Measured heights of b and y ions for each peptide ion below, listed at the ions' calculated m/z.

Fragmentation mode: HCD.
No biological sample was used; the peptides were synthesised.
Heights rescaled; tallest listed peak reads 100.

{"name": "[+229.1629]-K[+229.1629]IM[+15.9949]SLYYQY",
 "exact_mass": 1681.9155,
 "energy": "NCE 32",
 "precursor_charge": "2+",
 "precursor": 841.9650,
 "data": [[182.081,3,"y1"],[310.140,13,"y2"],[467.793,15,"b4++"],[473.203,6,"y3"],[524.335,57,"b5++"],[587.428,16,"b1"],[605.867,100,"b6++"],[636.266,2,"y4"],[687.399,58,"b7++"],[700.512,10,"b2"],[751.428,48,"b8++"],[847.548,4,"b3"],[934.580,6,"b4"],[1047.664,16,"b5"],[1210.727,21,"b6"],[1373.790,11,"b7"]]}

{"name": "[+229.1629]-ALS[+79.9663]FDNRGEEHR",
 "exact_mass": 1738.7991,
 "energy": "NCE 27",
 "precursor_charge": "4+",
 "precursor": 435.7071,
 "data": [[156.593,4,"y2++"],[175.119,12,"y1"],[221.114,6,"y3++"],[299.814,43,"y7+++"],[301.207,26,"b1"],[312.178,15,"y2"],[338.157,3,"y8+++"],[387.179,4,"y9+++"],[392.196,4,"y6++"],[414.291,23,"b2"],[441.220,6,"y3"],[449.218,51,"y7++"],[506.731,100,"y8++"],[580.266,5,"y9++"],[627.284,2,"y5"]]}

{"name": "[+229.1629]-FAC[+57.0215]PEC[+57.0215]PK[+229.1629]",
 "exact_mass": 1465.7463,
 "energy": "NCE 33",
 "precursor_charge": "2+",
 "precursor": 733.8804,
 "data": [[376.276,10,"y1"],[377.239,44,"b1"],[448.276,45,"b2"],[473.328,80,"y2"],[608.306,65,"b3"],[633.359,34,"y3"],[705.359,2,"b4"],[762.402,7,"y4"],[834.402,28,"b5"],[859.455,100,"y5"],[994.432,28,"b6"],[1019.485,34,"y6"],[1090.522,39,"y7"]]}

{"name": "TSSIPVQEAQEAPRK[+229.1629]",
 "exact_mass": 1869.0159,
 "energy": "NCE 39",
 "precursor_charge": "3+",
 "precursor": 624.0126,
 "data": [[189.087,11,"b2"],[276.119,11,"b3"],[315.218,1,"y3++"],[350.737,9,"y4++"],[376.276,11,"y1"],[415.258,2,"y5++"],[479.288,3,"y6++"],[514.806,15,"y7++"],[579.327,16,"y8++"],[629.430,4,"y3"],[643.357,38,"y9++"],[692.891,20,"y10++"],[700.467,5,"y4"],[741.417,100,"y11++"],[797.959,2,"y12++"],[829.509,3,"y5"],[957.568,2,"y6"],[1028.605,5,"y7"],[1157.648,3,"y8"],[1285.706,2,"y9"]]}

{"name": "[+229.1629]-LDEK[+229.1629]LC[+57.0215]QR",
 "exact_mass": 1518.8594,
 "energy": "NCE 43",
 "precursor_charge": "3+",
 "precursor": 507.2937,
 "data": [[175.119,100,"y1"],[303.178,12,"y2"],[343.254,23,"b1"],[458.281,82,"b2"],[463.208,12,"y3"],[467.279,16,"y5++"],[472.794,90,"b4++"],[529.337,43,"b5++"],[531.800,53,"y6++"],[576.292,13,"y4"],[587.324,23,"b3"],[589.313,21,"y7++"],[609.352,14,"b6++"]]}

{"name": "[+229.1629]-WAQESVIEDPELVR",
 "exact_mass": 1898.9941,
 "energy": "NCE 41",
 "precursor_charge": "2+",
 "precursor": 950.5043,
 "data": [[175.119,28,"y1"],[274.187,4,"y2"],[387.271,15,"y3"],[416.250,20,"b1"],[487.287,13,"b2"],[516.314,1,"y4"],[613.367,100,"y5"],[615.345,10,"b3"],[728.394,1,"y6"],[744.388,10,"b4"],[831.420,12,"b5"],[930.488,7,"b6"],[1043.572,2,"b7"],[1156.621,1,"y10"],[1172.615,1,"b8"],[1287.642,3,"b9"]]}

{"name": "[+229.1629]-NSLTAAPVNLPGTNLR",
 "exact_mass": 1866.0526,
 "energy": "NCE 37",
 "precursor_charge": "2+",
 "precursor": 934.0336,
 "data": [[175.119,30,"y1"],[288.203,8,"y2"],[344.213,47,"b1"],[402.246,6,"y3"],[431.245,70,"b2"],[442.751,3,"y8++"],[503.294,3,"y4"],[544.329,53,"b3"],[560.315,4,"y5"],[645.377,62,"b4"],[657.368,53,"y6"],[716.414,79,"b5"],[770.452,17,"y7"],[787.451,100,"b6"],[884.504,16,"b7"],[983.563,14,"y9"],[1080.616,84,"y10"],[1097.615,17,"b9"],[1151.653,32,"y11"],[1210.699,12,"b10"],[1222.690,29,"y12"],[1323.738,33,"y13"],[1436.822,11,"y14"],[1523.854,14,"y15"],[1692.948,4,"b15"]]}

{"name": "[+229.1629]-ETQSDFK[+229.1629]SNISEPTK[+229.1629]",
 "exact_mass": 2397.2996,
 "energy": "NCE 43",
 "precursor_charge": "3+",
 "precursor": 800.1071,
 "data": [[287.692,2,"y3++"],[359.213,68,"b1"],[376.276,66,"y1"],[460.260,24,"b2"],[477.323,15,"y2"],[574.376,100,"y3"],[588.319,18,"b3"],[647.856,6,"b7++"],[675.351,7,"b4"],[691.372,5,"b8++"],[703.419,9,"y4"],[748.393,18,"b9++"],[790.378,47,"b5"],[848.451,2,"b11++"],[903.535,4,"y6"],[912.973,2,"b12++"],[937.446,9,"b6"],[1017.578,1,"y7"],[1104.610,4,"y8"],[1294.704,2,"b7"]]}

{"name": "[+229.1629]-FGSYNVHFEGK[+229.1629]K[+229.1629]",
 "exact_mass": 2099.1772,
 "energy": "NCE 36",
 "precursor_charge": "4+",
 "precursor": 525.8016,
 "data": [[376.276,9,"y1"],[377.239,3,"b1"],[395.781,19,"y3++"],[401.913,17,"y6+++"],[434.260,4,"b2"],[460.302,35,"y4++"],[517.766,4,"b7++"],[521.292,24,"b3"],[533.837,100,"y5++"],[575.323,2,"y11+++"],[602.366,42,"y6++"],[651.900,5,"y7++"],[684.355,23,"b4"],[708.922,3,"y8++"],[790.555,1,"y3"],[798.398,62,"b5"],[862.480,2,"y11++"],[897.467,23,"b6"],[919.598,2,"y4"],[1066.666,2,"y5"]]}